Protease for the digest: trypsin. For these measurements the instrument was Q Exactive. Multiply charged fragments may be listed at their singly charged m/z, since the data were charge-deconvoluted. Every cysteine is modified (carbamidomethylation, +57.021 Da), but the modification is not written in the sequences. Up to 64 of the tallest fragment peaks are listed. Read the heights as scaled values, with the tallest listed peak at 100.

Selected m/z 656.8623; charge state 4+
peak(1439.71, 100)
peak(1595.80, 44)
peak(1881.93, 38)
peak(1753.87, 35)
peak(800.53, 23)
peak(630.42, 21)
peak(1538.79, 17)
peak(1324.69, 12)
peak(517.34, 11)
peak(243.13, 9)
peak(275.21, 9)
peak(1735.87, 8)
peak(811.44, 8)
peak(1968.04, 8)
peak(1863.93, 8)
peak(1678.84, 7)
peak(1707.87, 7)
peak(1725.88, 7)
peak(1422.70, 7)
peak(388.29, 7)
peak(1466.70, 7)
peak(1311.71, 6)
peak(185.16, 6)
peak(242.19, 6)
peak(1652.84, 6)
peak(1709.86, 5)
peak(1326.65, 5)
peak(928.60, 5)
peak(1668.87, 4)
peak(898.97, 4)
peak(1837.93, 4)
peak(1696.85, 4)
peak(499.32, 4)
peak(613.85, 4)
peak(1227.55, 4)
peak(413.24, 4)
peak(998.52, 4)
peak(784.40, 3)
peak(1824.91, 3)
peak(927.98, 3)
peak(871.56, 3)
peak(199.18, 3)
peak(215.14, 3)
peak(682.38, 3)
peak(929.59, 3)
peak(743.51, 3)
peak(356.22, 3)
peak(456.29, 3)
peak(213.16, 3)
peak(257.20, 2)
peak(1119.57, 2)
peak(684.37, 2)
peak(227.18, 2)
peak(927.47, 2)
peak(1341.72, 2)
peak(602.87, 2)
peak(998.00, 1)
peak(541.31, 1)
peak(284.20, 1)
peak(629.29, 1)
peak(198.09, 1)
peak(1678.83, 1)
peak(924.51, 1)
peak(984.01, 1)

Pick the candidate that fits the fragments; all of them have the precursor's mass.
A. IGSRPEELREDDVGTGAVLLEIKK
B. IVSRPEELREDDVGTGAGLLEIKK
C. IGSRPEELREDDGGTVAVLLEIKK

IVSRPEELREDDVGTGAGLLEIKK, listed as B.

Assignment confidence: confident
Marked peaks: 185.16 (a2); 199.18 (int LL-CO); 213.16 (b2); 215.14 (int EL-CO); 227.18 (int LL); 242.19 (int IK); 243.13 (int EL); 257.20 (y2-H2O); 275.21 (y2); 284.20 (int GLL); 356.22 (int LLE); 388.29 (y3); 413.24 (int GLLE); 456.29 (b4); 499.32 (y4-H2O); 517.34 (y4); 630.42 (y5); 682.38 (b6); 743.51 (y6); 800.53 (y7); 811.44 (b7); 871.56 (y8); 924.51 (b8); 998.00 (b19++); 1324.69 (b11); 1422.70 (b12-NH3); 1439.71 (b12); 1538.79 (b13); 1595.80 (b14); 1668.87 (a15); 1678.84 (b15-H2O); 1696.85 (b15); 1725.88 (a16); 1735.87 (b16-H2O); 1753.87 (b16); 1824.91 (b17); 1863.93 (b18-H2O); 1881.93 (b18)